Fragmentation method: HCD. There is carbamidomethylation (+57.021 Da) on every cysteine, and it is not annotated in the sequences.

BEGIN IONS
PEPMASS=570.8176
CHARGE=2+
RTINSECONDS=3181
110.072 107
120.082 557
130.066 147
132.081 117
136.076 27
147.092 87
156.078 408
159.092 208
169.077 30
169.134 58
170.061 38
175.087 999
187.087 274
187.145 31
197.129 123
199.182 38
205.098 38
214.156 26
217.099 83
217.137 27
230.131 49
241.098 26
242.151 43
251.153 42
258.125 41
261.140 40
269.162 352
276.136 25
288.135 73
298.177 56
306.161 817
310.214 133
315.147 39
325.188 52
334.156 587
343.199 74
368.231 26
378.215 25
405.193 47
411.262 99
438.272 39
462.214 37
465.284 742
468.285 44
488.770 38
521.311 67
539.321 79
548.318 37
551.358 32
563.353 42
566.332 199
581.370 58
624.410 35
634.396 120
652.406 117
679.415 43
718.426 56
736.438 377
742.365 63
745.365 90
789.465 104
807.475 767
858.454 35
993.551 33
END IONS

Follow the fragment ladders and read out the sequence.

Precursor: m/z 570.8176; charge: 2+; neutral mass: 1139.621 Da.

The y series goes from the C-terminus, and its starting value is water plus a proton (19.018):
y1 156.078: +137.060 = H
y2 269.162: +113.084 = L/I
y3 368.231: +99.069 = V
y4 465.284: +97.053 = P
y5 566.332: +101.048 = T
y6 679.415: +113.083 = L/I
y7 736.438: +57.023 = G
y8 807.475: +71.037 = A
y9 993.551: +186.076 = W
The last y ion falls 147.08 short of MH+, which corresponds to F

Reading from the N-terminal end, the b series starts at a proton (1.007):
b2 334.156: +333.149 = a gap that could be F + W
b3 405.193: +71.037 = A
b4 462.214: +57.021 = G

The peptide in the match is FWAGLTPVLH, at 1139.613 Da by calculation. The masses do not tell L from I, so that choice is not read from the ladders.

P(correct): 99%
Peak labels:
* 110.072 = imm H
* 120.082 = imm F
* 156.078 = y1
* 159.092 = imm W
* 169.134 = internal PV-CO
* 197.129 = internal PV
* 230.131 = internal WA-CO
* 242.151 = internal AGL
* 251.153 = y2-H2O
* 258.125 = internal WA
* 269.162 = y2
* 298.177 = internal TPV
* 306.161 = a2
* 310.214 = internal PVL
* 315.147 = internal WAG
* 334.156 = b2
* 343.199 = internal AGLT
* 368.231 = y3
* 405.193 = b3
* 411.262 = internal LTPV
* 462.214 = b4
* 465.284 = y4
* 548.318 = y5-H2O
* 566.332 = y5
* 679.415 = y6
* 718.426 = y7-H2O
* 736.438 = y7
* 789.465 = y8-H2O
* 807.475 = y8
* 993.551 = y9